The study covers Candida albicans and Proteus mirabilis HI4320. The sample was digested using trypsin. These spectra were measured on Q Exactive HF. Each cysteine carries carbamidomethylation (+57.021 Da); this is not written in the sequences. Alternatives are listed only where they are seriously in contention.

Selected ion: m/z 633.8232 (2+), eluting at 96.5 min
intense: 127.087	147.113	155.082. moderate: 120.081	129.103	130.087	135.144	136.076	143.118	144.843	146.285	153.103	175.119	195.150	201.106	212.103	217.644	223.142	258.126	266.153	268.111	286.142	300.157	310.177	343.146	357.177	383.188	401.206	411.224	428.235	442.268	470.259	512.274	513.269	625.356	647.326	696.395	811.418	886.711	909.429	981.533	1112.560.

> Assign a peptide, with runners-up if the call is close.
GPMGLDALTTYK (99%)

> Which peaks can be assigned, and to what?
m/z 147.113: y1
m/z 310.177: y2
m/z 411.224: y3
m/z 512.274: y4
m/z 625.356: y5
m/z 696.395: y6
m/z 811.418: y7
m/z 981.533: y9
m/z 1112.560: y10
m/z 155.082: b2
m/z 343.146: b4
m/z 129.103: y1-H2O
m/z 130.087: y1-NH3
m/z 268.111: b3-H2O
m/z 127.087: a2
m/z 258.126: a3
m/z 286.142: int(GLD)
m/z 300.157: int(LDA)
m/z 357.177: int(GLDA)
m/z 401.206: int(DALT)
m/z 136.076: immonium Y

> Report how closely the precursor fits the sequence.
Against the calculated m/z of 633.8236, the error is -0.6 ppm.

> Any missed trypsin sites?
Count: 0.

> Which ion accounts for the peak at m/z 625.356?
m/z 625.356 is identified as y5, representing the last 5 residues (LTTYK), charge 1+.

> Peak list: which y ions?
y1, y2, y3, y4, y5, y6, y7, y9 and y10.